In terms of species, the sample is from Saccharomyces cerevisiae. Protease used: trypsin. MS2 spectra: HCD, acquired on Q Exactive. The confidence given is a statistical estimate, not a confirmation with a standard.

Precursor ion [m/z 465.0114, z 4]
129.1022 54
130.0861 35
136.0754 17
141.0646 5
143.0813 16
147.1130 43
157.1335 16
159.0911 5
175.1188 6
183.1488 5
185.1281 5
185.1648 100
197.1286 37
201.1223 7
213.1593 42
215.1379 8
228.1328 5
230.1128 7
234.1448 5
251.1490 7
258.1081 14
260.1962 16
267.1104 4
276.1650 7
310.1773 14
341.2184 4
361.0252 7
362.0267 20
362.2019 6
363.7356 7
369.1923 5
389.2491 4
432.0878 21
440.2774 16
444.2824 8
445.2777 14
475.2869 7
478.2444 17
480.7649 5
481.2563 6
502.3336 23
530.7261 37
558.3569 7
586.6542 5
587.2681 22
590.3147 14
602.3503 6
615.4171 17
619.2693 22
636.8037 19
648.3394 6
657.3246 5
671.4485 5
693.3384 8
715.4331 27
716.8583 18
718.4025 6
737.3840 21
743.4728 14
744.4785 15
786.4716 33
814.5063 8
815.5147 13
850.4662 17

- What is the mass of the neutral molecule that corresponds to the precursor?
  A neutral mass of 1856.016 Da follows from (m/z − 1.00728) × 4.

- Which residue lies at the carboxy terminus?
  That is lysine (K).

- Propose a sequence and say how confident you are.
  1. VIVIHENEHANLDLLK, high, 99%

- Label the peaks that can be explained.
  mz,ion
185.1648,a2
129.1022,y1-H2O
147.1130,y1
213.1593,b2
130.0861,y1-NH3
786.4716,y7
715.4331,y6
716.8583,y12++
478.2444,y12+++
260.1962,y2
648.3394,y11++
586.6542,y15+++

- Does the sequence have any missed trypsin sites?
  None present.

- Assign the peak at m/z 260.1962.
  The ion y2 gives the peak at m/z 260.1962; it corresponds to the last 2 residues (LK), charge 1+.